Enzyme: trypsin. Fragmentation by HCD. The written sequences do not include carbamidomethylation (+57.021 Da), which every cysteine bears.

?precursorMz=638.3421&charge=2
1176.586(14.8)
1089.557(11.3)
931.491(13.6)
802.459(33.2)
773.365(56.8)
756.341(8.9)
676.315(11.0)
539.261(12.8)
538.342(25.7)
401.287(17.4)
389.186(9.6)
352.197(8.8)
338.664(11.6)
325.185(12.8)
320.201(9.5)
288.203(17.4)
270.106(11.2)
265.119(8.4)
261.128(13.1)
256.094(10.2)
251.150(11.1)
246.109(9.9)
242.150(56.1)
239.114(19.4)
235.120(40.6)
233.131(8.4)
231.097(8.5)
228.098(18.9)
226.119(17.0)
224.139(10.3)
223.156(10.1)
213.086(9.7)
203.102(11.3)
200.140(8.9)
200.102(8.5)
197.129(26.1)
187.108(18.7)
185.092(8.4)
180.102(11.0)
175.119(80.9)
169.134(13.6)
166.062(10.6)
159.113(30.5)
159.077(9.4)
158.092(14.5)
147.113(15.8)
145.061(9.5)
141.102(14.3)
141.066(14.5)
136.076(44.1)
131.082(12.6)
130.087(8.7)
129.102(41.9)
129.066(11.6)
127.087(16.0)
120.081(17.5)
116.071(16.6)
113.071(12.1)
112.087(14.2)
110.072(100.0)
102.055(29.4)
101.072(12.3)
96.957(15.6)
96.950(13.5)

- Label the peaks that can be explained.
  y1 +R (175.119) | y2 +L (288.203) | y3 +I (401.287) | y4 +H (538.342) | y5 2+ +T (320.201) | y6 +Y (802.459) | y7 +E (931.491) | y9 +GT (1089.557) | y10 +S (1176.586) | b2 +VS (187.108) | y1-NH3 (158.092) | b3-H2O (226.119) | a2 (159.113) | SGT-H2O internal (228.098) | SGT internal (246.109) | THI internal (352.197) | immonium E (102.055) | immonium H (110.072) | immonium R-NH3 (112.087) | immonium Y (136.076)

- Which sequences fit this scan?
  VSGTEYTHILR 90%
Probable second peptide in the scan: GALM(ox)LPHYNSR, 2+, precursor 637.82. Ions: b2 (129.066) | b3 (242.150) | b4 (389.186) | y4 (539.261) | y5 (676.315) | y6 (773.365)